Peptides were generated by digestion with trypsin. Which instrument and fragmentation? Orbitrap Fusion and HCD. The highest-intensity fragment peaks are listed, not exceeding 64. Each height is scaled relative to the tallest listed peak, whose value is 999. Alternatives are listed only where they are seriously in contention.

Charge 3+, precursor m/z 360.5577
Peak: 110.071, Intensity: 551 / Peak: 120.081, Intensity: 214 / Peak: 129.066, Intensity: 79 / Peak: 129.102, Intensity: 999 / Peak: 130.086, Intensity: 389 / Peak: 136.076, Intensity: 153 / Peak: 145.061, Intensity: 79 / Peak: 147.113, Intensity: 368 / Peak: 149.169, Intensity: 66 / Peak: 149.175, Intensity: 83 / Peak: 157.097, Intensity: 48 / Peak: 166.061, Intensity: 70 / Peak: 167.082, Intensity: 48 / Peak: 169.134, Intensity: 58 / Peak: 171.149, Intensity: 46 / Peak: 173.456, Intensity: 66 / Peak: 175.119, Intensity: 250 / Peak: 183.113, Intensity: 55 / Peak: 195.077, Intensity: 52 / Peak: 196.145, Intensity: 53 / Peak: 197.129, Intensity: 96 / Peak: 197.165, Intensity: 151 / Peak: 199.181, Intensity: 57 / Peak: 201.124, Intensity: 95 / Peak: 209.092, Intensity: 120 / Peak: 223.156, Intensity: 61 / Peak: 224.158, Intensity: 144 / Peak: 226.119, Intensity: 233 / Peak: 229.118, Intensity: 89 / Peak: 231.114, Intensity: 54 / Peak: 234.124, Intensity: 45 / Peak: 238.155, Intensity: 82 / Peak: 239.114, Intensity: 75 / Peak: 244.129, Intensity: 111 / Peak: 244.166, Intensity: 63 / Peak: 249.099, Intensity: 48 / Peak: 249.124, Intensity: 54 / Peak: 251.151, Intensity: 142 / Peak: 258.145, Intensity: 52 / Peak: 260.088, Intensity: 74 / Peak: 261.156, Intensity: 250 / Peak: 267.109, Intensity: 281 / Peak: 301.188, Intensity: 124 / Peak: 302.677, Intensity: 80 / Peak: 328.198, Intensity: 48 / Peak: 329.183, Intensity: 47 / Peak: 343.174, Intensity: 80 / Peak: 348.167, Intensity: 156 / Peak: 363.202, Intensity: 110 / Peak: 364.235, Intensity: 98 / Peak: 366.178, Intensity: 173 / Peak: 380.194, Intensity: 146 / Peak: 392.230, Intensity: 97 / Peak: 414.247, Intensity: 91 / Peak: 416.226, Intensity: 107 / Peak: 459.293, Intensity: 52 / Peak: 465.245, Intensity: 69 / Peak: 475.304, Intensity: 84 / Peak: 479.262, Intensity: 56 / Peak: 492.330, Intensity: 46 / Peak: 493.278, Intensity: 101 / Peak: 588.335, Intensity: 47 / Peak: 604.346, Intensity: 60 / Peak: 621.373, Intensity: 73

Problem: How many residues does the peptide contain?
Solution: Residue count: 9.

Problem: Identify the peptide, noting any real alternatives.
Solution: KIIHEVVNK (confidence 99%)

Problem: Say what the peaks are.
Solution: 147.113 -> y1 | 261.156 -> y2 | 459.293 -> y4 | 588.335 -> y5 | 363.202 -> y6²⁺ | 492.330 -> b4 | 621.373 -> b5 | 129.102 -> y1-H2O | 130.086 -> y1-NH3 | 244.129 -> y2-NH3 | 169.134 -> b3-H2O²⁺ | 475.304 -> b4-NH3 | 238.155 -> b4-NH3²⁺ | 604.346 -> b5-NH3 | 302.677 -> b5-NH3²⁺ | 348.167 -> internal-HEV-H2O | 364.235 -> internal-IIH | 366.178 -> internal-HEV | 380.194 -> internal-IHE | 465.245 -> internal-HEVV | 479.262 -> internal-IHEV | 493.278 -> internal-IIHE | 110.071 -> imm(H)

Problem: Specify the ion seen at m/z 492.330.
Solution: The ion b4 gives the peak at m/z 492.330; it corresponds to the first 4 residues (KIIH), charge 1+.

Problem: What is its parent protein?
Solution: R3H domain protein (HMPREF0397_1504, D5RE69), residues 215 to 223.